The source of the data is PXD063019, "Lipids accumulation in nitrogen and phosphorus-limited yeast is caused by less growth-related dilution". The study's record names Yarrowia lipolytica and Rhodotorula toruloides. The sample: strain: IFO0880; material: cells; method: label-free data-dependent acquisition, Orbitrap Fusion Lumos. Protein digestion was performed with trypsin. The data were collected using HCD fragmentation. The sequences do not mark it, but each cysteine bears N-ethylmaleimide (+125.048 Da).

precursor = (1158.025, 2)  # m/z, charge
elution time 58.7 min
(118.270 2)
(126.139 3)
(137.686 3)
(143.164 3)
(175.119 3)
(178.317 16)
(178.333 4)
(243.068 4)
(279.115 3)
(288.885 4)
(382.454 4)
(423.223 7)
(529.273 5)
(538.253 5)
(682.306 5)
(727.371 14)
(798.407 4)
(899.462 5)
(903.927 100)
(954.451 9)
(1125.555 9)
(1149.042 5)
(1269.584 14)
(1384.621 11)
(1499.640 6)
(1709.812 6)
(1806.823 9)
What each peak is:
  175.119 y1
  529.273 y4
  727.371 y6
  798.407 y7
  899.462 y8
  1125.555 y10
  1269.584 y12
  1384.621 y13
  1499.640 y14
  1709.812 y16
  1806.823 y17
  903.927 y17(2+)
  954.451 y18(2+)
  279.115 b2
  1149.042 precursor-H2O(2+)
  423.223 int PPLD
  538.253 int PPLDD
Leading candidate: MFETPPLDDGSPETAPTPQER
Estimated probability: 99%
Molecular formula: C99H151N25O37S
Theoretical neutral mass: 2314.0423 Da
Share of listed intensity explained: 82%
Cleavages seen: 13 of 20
Observed mass: 2314.035 Da
Order not fixed by the main ion series: M1-F2, P6-L7, G10-S11, P12-E13, P16-T17, P18-E20